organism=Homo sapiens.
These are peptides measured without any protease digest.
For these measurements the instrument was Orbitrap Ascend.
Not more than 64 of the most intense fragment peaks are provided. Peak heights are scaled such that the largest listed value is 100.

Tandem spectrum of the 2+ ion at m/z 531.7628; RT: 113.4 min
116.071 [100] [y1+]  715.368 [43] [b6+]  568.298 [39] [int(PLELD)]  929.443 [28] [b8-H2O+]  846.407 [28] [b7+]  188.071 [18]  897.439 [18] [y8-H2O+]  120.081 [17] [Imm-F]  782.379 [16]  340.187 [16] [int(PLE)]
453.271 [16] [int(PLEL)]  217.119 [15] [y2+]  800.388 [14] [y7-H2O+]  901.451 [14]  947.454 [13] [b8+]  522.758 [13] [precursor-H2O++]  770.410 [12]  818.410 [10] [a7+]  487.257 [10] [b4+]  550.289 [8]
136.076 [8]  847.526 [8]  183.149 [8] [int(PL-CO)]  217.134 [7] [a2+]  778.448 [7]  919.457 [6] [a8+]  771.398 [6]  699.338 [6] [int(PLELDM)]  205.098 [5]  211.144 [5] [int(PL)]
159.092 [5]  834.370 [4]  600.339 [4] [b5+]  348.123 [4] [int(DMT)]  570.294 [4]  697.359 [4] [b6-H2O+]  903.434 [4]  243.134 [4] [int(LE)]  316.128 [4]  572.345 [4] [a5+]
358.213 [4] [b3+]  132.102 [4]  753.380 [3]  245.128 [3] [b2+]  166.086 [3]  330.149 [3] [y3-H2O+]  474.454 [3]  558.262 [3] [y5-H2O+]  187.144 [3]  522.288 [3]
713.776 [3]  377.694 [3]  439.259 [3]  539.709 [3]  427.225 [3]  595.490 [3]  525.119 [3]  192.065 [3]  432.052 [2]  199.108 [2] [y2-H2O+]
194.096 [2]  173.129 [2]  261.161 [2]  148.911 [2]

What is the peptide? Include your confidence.
FPLELDMTP (confident)

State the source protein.
Ubiquitin carboxyl-terminal hydrolase 51 (USP51, Q70EK9), residues 615 to 623; the same sequence is also encoded elsewhere (other genes: 2).